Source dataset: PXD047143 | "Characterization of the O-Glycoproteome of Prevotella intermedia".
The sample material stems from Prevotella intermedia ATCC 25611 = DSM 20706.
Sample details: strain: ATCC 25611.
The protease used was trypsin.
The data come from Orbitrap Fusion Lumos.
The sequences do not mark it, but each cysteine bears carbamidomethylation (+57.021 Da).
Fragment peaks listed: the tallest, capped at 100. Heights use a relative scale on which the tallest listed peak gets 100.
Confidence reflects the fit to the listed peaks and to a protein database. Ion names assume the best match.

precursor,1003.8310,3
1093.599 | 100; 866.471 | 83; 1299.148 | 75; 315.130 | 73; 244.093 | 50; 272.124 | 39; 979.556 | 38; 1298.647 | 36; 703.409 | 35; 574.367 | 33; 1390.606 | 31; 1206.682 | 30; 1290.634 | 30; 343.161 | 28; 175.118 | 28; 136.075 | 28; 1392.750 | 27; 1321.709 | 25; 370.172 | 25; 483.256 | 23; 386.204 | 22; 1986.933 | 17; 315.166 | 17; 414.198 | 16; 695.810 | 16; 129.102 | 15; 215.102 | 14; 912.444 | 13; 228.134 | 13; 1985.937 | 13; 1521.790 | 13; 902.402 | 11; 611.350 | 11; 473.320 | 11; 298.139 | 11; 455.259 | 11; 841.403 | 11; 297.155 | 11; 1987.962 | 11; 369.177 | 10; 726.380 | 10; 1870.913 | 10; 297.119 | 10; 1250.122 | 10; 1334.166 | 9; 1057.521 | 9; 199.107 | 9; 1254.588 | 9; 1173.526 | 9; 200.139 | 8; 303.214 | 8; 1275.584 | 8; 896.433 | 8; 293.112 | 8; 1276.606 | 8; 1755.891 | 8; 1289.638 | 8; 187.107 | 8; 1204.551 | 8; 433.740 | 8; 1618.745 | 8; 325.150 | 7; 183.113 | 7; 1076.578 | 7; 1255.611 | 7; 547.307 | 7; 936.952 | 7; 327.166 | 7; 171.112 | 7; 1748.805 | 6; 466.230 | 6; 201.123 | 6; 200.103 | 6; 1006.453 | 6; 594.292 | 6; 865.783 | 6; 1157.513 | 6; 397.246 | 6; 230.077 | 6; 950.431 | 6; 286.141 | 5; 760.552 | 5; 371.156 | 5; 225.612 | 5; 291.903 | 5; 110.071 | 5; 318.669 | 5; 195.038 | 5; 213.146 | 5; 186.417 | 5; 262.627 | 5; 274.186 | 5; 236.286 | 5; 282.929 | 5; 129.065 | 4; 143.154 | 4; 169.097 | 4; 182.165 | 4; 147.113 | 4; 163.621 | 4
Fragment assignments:
| m/z | ion |
|---|---|
| 175.118 | y1 |
| 303.214 | y2 |
| 473.320 | y4 |
| 574.367 | y5 |
| 703.409 | y6 |
| 866.471 | y7 |
| 433.740 | y7++ |
| 979.556 | y8 |
| 1093.599 | y9 |
| 547.307 | y9++ |
| 1206.682 | y10 |
| 1321.709 | y11 |
| 1392.750 | y12 |
| 1521.790 | y13 |
| 1755.891 | y15 |
| 1870.913 | y16 |
| 1985.937 | y17 |
| 1057.521 | y18++ |
| 1250.122 | y22++ |
| 1298.647 | y23++ |
| 1334.166 | y24++ |
| 215.102 | b2 |
| 272.124 | b3 |
| 343.161 | b4 |
| 414.198 | b5 |
| 1254.588 | b13 |
| 902.402 | b18++ |
| 200.139 | y3-NH3++ |
| 1076.578 | y9-NH3 |
| 1289.638 | y23-H2O++ |
| 325.150 | b4-H2O |
| 594.292 | b7-H2O |
| 950.431 | b19-NH3++ |
| 187.107 | a2 |
| 315.166 | a4 |
| 386.204 | a5 |
| 129.065 | internal GA |
| 169.097 | internal AP |
| 171.112 | internal GL |
| 199.107 | internal PT |
| 200.103 | internal GAA |
| 228.134 | internal NI |
| 244.093 | internal DGA |
| 293.112 | internal YE |
| 297.155 | internal GAAP |
| 315.130 | internal DGAA |
| 327.166 | internal APTG |
| 370.172 | internal PTGN |
| 483.256 | internal PTGNI |
| 611.350 | internal PTGNIK |
| 136.075 | imm Y |
| 1299.148 | y23++ iso1 |
| 1986.933 | y17 iso1 |
Proposed peptides:
#1 VDGAAPTGNIKN[+0.9840]DAYEADINLYETGLKR, 0.98
Elemental formula: C130H205N35O47
Calculated mass: 3008.4727 Da
Precursor mass error: -0.5 ppm
Cleavages seen: 21 of 27
Neutral mass: 3008.471 Da
Order taken from the database: V1-D2, T7-I10, A14-Y15, G25-L26